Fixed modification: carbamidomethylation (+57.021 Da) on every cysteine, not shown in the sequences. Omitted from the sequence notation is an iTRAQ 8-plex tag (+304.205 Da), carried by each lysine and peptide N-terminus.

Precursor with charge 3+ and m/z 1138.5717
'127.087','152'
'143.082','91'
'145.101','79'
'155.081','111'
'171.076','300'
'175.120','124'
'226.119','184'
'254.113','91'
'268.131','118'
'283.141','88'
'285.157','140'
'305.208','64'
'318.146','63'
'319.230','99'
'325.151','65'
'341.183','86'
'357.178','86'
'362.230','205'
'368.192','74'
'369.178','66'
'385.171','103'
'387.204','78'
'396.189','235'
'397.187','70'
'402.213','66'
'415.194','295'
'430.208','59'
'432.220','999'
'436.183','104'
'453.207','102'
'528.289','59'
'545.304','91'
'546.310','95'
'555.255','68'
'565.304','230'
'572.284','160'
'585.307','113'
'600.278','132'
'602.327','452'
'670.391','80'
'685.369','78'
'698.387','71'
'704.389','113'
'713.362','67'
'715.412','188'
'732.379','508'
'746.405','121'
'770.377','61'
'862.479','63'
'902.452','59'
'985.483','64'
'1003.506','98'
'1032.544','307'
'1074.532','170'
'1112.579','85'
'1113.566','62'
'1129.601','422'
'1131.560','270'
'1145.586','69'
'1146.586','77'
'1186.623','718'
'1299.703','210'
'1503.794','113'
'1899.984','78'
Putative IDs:
1) GPSGEP[+15.9949]GTAGP[+15.9949]P[+15.9949]GTP[+15.9949]GPQGFLGPP[+15.9949]GFLGLP[+15.9949]GSR, probability 35%
2) GPSGEP[+15.9949]GTAGPP[+15.9949]GTP[+15.9949]GP[+15.9949]QGFLGPP[+15.9949]GFLGLP[+15.9949]GSR, probability 30%
Same sequence; the site is what is uncertain.
Observed mass: 3412.693 Da
Peak identities (best match):
127.09	internal GP-CO
143.08	internal P[+15.9949]G-CO
155.08	internal GP
171.08	internal P[+15.9949]G
175.12	y1
226.12	internal PQ
268.13	internal P[+15.9949]GP
283.14	internal GPQ
318.15	internal P[+15.9949]GF
325.15	internal GPP[+15.9949]G
341.18	internal GLP[+15.9949]G
362.23	b1
369.18	internal TP[+15.9949]GP
385.17	internal P[+15.9949]P[+15.9949]GT
396.19	internal P[+15.9949]GPQ
415.19	y4-NH3
430.21	internal PQGF
432.22	y4
453.21	internal P[+15.9949]GPQG
545.30	y5
565.30	y11++
585.31	y6-NH3
600.28	internal P[+15.9949]GPQGF
602.33	y6
698.39	y7-NH3
704.39	a5
715.41	y7
732.38	b5
862.48	y8
902.45	b7
985.48	b8-H2O
1003.51	b8
1032.54	y10
1074.53	b9
1112.58	y11-NH3
1129.60	y11
1131.56	b10
1186.62	y12
1299.70	y13
1503.79	y15

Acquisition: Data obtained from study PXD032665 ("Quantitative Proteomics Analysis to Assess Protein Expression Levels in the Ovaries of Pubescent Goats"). Origin (species): Capra hircus. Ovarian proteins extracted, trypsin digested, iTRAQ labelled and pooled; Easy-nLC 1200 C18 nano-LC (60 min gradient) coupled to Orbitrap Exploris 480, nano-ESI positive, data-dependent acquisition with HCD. Conditions of this sample: strain: Anhui white goat; material: ovary; itraq mix: prepubertal and pubertal ovaries. Digestion of the proteins employed trypsin.